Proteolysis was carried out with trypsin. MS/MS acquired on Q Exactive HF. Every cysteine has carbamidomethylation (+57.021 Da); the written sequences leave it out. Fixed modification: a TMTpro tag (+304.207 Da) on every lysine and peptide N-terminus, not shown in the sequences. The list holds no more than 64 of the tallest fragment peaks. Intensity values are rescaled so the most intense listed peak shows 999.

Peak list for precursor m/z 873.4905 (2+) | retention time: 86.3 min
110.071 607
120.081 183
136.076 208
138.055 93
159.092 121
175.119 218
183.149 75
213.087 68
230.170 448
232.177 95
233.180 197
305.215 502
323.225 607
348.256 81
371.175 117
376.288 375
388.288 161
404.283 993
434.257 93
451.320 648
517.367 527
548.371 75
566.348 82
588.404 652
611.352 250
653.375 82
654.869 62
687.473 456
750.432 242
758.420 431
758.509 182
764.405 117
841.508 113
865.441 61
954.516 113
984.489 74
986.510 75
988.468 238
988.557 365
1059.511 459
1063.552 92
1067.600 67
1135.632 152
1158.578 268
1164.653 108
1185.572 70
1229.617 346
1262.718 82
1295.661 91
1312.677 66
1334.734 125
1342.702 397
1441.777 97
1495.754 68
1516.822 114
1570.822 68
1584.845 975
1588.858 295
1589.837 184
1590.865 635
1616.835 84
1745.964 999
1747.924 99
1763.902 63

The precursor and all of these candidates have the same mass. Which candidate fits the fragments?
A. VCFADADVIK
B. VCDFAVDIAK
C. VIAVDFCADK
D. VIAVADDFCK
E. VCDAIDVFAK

D = VIAVADDFCK. b and y ions that find a matching peak: 4 for A, 4 for B, 11 for C, 16 for D and 4 for E.

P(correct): 99%
Annotated peaks:
* 120.08 = imm F
* 305.22 = intact tag
* 376.29 = a1
* 404.28 = b1
* 451.32 = y1
* 517.37 = b2
* 588.40 = b3
* 611.35 = y2
* 687.47 = b4
* 758.42 = y3
* 758.51 = b5
* 988.47 = y5
* 988.56 = b7
* 1059.51 = y6
* 1135.63 = b8
* 1158.58 = y7
* 1229.62 = y8
* 1295.66 = b9
* 1342.70 = y9